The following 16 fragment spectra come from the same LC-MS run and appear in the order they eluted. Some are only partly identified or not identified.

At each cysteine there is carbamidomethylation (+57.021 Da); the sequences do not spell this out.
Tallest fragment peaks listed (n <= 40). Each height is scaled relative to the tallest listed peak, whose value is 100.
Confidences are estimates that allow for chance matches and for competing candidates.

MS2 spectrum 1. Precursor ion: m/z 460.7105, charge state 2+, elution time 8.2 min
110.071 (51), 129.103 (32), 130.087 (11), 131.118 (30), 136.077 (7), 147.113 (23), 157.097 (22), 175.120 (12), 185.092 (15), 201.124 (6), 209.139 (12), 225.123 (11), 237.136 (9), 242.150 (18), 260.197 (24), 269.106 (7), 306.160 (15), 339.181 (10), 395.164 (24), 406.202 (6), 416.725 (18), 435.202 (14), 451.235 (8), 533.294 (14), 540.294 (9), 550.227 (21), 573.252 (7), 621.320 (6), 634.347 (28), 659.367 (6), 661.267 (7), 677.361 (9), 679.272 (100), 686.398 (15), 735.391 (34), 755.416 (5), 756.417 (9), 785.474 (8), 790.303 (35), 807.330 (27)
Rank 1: LQEDEMR
P(correct): 0.95
Mods: none | Mass error: -0.5 ppm | Share of listed intensity explained: 39% | Bond coverage: 6 of 6 | Source protein: UBX domain-containing protein 1 (UBXN1, Q04323)
Fragment matches: 679.272 y5, 790.303 y6-NH3, 807.330 y6, 395.164 y6-H2O++, 550.227 y4, 242.150 b2, 306.160 y2, 435.202 y3, 175.120 y1, 225.123 b2-NH3, 661.267 y5-H2O

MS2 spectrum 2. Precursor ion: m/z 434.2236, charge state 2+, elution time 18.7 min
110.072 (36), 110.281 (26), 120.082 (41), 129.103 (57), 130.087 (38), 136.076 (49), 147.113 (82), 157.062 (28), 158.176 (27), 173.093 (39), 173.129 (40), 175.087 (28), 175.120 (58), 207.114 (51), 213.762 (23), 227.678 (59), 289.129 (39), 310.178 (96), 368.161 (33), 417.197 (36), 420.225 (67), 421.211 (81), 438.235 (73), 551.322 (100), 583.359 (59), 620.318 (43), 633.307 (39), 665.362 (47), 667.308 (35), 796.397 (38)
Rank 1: not identified

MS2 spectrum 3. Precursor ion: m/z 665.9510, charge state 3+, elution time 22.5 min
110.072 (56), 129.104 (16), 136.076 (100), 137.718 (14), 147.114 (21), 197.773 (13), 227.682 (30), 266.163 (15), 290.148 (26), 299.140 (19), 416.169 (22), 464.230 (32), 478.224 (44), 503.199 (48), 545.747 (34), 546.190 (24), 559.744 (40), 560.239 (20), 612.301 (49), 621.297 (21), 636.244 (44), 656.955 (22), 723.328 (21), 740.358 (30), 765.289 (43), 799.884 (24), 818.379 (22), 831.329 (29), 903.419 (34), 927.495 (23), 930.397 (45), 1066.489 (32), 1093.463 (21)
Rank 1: unidentified

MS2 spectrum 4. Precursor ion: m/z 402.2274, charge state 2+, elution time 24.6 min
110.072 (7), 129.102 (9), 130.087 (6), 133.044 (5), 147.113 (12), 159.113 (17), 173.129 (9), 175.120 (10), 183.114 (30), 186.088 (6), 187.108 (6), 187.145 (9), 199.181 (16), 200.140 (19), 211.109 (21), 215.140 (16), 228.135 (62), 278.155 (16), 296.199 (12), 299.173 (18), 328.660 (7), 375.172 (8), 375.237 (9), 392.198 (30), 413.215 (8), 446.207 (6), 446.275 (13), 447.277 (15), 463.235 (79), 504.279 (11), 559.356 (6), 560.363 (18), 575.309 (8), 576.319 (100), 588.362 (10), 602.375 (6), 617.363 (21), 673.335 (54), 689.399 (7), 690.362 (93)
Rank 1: LNIANMK
P(correct): 0.98
Mods: none | Mass error: +3.9 ppm | Share of listed intensity explained: 67% | Bond coverage: 6 of 6 | Source protein: Adaptin ear-binding coat-associated protein 2 (NECAP2, Q9NVZ3)
Fragment matches: 576.319 y5, 690.362 y6, 463.235 y4, 228.135 b2, 673.335 y6-NH3, 392.198 y3, 211.109 b2-NH3, 200.140 a2, 299.173 internal-NIA, 278.155 y2, 147.113 y1, 129.102 y1-H2O, 375.172 y3-NH3, 413.215 internal-NIAN, 186.088 internal-AN, 130.087 y1-NH3, 446.207 y4-NH3

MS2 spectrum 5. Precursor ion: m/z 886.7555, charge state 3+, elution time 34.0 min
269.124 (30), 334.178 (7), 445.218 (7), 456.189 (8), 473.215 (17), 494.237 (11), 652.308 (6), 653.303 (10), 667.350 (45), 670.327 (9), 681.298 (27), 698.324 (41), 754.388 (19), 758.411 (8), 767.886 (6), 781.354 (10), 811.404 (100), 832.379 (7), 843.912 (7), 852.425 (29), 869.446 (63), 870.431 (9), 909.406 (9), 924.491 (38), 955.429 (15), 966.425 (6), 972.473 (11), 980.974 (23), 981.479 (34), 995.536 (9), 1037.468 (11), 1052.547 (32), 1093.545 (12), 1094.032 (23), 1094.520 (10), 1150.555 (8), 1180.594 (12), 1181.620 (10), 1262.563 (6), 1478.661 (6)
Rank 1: none found

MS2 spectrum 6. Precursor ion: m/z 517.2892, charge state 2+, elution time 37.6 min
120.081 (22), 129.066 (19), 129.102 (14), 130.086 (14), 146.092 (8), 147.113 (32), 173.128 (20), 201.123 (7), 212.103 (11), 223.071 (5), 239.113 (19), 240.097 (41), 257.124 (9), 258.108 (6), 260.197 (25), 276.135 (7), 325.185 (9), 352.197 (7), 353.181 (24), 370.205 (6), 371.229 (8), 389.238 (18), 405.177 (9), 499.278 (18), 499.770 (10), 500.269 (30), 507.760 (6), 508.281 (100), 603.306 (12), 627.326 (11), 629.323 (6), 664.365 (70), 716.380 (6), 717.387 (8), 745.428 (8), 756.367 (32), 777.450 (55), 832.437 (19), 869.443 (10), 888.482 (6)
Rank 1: QQLFQELK
P(correct): 0.85
Alternatives: another sequence or form (confidence 0.15)
Mods: none | Mass error: +3.3 ppm | Share of listed intensity explained: 77% | Bond coverage: 5 of 7 | Source protein: Chaperone Ric-8A (RIC8A, Q9NPQ8)
Fragment matches: 508.281 prec-H2O++, 664.365 y5, 777.450 y6, 240.097 b2-NH3, 756.367 b6-H2O, 147.113 y1, 500.269 y4-NH3, 260.197 y2, 353.181 b3-NH3, 120.081 immonium F, 239.113 b2-H2O, 389.238 y3, 129.102 y1-H2O, 130.086 y1-NH3, 627.326 b5-H2O, 869.443 b7-H2O, 257.124 b2, 405.177 internal-FQE, 371.229 y3-H2O, 276.135 internal-FQ, 352.197 b3-H2O, 258.108 internal-QE, 888.482 y7-NH3, 370.205 b3

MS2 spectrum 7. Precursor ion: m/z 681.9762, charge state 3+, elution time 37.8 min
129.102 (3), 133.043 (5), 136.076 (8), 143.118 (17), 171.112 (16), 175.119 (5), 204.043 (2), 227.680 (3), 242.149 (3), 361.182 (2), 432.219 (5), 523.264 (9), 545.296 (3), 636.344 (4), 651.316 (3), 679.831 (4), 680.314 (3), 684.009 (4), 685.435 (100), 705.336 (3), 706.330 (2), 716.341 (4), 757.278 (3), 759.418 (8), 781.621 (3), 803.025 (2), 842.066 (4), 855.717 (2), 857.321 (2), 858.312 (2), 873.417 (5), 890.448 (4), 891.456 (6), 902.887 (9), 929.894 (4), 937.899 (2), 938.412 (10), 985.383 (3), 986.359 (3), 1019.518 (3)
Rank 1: unassigned

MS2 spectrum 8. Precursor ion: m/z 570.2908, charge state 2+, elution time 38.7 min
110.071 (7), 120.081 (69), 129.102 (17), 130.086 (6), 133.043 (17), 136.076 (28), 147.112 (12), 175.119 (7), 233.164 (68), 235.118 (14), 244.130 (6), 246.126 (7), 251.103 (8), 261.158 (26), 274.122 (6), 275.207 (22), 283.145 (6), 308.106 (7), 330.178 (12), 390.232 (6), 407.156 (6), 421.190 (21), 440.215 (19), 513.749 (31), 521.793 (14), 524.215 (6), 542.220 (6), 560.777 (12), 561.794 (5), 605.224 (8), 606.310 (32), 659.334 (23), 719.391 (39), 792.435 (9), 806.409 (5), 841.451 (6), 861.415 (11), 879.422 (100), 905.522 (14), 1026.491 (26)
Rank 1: unknown

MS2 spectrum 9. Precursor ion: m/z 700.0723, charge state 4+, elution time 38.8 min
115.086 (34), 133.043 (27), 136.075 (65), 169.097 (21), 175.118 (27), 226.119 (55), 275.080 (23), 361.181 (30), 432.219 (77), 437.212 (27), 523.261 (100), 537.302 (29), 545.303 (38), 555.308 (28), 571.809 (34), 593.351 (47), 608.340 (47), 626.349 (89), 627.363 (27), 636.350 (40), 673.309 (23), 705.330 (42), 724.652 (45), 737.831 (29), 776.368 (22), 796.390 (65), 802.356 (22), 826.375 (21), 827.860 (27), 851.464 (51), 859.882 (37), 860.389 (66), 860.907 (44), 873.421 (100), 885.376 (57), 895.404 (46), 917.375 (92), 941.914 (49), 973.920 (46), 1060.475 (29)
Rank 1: APLTATAPQLDDEEM[Oxidation]YSAHM[Oxidation]PAHLR
P(correct): 0.90
Mods: oxidation on M15 and oxidation on M20 | Mass error: -8.8 ppm | Share of listed intensity explained: 43% | Bond coverage: 10 of 24 | Source protein: Marginal zone B- and B1-cell-specific protein (MZB1, Q8WU39)
Fragment matches: 917.375 y15++, 626.349 b7, 136.075 immonium Y, 885.376 y15-CH4SO++, 851.464 b9, 941.914 y16-CH4SO++, 593.351 y5, 608.340 b7-H2O, 973.920 y16++, 724.652 y18+++, 737.831 y12++, 537.302 b6-H2O, 555.308 b6, 175.118 y1, 673.309 y11++, 802.356 y13++, 169.097 b2

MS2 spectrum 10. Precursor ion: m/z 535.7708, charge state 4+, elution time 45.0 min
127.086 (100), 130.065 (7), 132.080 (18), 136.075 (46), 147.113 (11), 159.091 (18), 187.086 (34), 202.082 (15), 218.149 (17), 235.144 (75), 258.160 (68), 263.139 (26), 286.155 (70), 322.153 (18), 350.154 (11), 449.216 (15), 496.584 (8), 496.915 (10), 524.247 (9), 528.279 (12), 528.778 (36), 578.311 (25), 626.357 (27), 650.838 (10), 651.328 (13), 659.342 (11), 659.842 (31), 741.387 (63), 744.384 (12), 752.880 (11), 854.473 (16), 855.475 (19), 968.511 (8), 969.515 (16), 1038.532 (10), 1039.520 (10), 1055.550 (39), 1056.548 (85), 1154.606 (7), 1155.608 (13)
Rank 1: no confident match
Part of the spectrum fits: VWYVSNIDGTHIAK, charge 3, m/z 534.95; its peaks: 147.113 y1, 218.149 y2, 286.155 b2, 449.216 b3, 741.387 y7, 854.473 y8, 968.511 y9, 1055.550 y10

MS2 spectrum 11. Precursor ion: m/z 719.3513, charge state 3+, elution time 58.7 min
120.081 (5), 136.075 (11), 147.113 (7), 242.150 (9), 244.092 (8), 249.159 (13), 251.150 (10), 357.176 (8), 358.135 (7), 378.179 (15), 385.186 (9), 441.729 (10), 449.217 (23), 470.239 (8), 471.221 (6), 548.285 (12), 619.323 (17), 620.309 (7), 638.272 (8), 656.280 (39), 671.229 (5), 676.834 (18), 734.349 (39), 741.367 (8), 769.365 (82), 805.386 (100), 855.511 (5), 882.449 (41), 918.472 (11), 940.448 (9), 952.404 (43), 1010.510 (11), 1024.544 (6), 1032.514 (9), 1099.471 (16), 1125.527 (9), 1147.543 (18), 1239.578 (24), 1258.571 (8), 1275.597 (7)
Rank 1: no confident match

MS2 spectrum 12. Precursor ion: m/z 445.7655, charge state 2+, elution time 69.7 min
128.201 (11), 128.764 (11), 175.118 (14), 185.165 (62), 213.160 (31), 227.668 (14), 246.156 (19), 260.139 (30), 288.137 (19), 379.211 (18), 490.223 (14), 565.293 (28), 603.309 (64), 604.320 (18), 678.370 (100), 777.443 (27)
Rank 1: IVLWGFR
P(correct): 0.90
Mods: none | Mass error: -1.1 ppm | Share of listed intensity explained: 58% | Bond coverage: 5 of 6 | Source protein: Lipase maturation factor 1 (LMF1, Q96S06)
Fragment matches: 678.370 y5, 185.165 a2, 213.160 b2, 565.293 y4, 777.443 y6, 379.211 y3, 175.118 y1

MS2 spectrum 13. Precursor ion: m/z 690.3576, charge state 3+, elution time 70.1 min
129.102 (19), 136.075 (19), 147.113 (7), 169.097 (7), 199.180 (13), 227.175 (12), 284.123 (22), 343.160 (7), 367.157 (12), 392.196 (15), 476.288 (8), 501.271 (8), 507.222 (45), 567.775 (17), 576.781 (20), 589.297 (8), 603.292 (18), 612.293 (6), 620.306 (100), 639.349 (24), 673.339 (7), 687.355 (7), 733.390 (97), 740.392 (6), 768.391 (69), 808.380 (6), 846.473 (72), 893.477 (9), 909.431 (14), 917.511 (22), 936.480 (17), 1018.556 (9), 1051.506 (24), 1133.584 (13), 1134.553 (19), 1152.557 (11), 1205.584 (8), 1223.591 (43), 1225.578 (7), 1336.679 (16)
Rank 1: unidentified

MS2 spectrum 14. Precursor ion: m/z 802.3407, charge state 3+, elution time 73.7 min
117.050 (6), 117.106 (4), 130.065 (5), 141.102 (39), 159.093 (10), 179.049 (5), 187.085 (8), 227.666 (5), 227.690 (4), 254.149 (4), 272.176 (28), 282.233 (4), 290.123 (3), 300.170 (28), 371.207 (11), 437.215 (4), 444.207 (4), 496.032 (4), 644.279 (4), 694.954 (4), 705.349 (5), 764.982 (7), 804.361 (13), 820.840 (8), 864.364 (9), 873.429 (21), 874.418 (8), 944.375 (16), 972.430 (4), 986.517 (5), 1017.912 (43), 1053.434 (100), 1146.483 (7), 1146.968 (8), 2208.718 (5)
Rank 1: not identified

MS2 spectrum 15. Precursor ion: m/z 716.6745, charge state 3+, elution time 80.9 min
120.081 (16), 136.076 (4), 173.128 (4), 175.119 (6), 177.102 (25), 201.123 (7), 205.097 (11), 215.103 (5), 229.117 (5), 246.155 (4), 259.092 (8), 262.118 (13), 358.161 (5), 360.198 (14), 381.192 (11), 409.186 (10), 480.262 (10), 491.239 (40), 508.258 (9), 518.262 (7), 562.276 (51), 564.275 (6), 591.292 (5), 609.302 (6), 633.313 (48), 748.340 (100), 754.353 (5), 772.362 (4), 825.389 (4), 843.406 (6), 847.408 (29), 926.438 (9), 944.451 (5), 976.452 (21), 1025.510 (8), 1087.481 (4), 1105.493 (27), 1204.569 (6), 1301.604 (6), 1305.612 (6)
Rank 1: not identified

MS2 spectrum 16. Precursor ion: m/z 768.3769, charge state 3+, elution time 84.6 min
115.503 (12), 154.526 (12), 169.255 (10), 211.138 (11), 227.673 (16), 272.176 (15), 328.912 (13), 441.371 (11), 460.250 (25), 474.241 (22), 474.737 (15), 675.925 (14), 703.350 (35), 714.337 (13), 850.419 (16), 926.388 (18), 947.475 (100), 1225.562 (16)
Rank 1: unassigned

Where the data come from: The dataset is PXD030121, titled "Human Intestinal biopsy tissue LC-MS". Material from Homo sapiens was analysed. Biopsy ground in liquid nitrogen, TCA/acetone precipitation, urea solubilisation, reduction/alkylation, trypsin digestion; EASY-nLC 1200 nanoflow LC, Orbitrap Exploris 480, label-free. The sample: material: colon biopsy tissue; clinical group: severe ulcerative colitis; treatment: none (no infliximab history). Digestion of the proteins employed trypsin. Spectra from Orbitrap Exploris 480, fragmentation method HCD.